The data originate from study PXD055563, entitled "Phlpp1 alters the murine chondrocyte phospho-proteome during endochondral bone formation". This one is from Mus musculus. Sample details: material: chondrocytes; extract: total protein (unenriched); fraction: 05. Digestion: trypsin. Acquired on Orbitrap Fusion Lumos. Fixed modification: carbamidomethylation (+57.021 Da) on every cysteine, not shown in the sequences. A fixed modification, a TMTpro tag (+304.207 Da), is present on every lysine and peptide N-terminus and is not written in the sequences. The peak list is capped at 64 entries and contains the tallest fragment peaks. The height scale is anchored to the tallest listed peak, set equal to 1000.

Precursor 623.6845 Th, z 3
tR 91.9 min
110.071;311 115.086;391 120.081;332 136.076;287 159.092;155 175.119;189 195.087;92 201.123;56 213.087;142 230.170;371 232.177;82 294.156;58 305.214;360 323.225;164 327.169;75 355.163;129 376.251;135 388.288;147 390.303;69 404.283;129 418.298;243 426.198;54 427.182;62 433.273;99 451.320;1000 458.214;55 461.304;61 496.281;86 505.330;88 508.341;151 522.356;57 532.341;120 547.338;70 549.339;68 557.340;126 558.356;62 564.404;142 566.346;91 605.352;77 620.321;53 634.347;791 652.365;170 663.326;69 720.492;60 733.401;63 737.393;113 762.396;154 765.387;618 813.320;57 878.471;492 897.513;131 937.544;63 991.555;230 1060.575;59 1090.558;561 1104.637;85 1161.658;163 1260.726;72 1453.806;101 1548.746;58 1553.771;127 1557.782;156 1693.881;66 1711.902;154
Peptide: AGSNMLLIGVHGPTTP [90%]
Modified residues: only the fixed ones | Chemical formula: C76[13C]7H138N20[15N]2O24S | Calculated monoisotopic mass: 1868.0151 Da | Cleavages seen: 9 of 15 | Protein: Filamin-B (Flnb, Q80X90) | Location: 2540-2555 | Protein's organism: Mus musculus | Neutral mass: 1868.032 Da | Residues the ladder does not order: S3-N4, H11-P16
Annotation: 110.071 is immonium H | 294.156 is int(GVH) | 305.214 is cleaved tag | 376.251 is b1 | 433.273 is b2 | 496.281 is y10++ | 634.347 is b4 | 737.393 is a5 | 765.387 is b5 | 878.471 is b6 | 991.555 is b7 | 1104.637 is b8 | 1161.658 is b9 | 1260.726 is b10